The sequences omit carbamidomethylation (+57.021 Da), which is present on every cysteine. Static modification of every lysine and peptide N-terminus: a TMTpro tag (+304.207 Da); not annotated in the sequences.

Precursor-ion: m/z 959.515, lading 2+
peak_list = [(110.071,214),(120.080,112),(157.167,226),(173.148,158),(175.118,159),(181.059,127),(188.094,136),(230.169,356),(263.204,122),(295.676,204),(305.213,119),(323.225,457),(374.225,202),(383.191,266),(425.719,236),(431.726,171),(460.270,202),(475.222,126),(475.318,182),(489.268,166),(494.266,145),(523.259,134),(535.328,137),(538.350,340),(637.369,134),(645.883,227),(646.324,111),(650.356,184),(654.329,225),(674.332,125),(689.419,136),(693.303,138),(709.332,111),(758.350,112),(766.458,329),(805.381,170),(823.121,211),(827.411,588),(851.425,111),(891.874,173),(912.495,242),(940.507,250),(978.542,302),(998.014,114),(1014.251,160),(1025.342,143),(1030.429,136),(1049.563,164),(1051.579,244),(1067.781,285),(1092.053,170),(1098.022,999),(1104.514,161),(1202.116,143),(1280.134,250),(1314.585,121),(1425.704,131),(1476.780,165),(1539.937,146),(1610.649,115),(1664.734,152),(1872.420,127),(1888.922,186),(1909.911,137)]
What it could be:
1. YGNMGLPDIDSK 0.90
Mods: only the fixed ones
Backbone bonds with an ion: 4 of 11
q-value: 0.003
Peak assignments: cleaved tag (305.213), y(2) (538.350), y(4) (766.458), b(5) (827.411), y(6) (978.542)

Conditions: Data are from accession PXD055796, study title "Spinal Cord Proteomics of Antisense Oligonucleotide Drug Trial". The biological material was derived from Homo sapiens. Sample conditions: run type: fraction series; material: spinal cord tissue; extract: high-pH reversed-phase peptide fraction; fraction: 86. Proteolysis was carried out with trypsin. Fragmentation: HCD; instrument: Orbitrap Astral.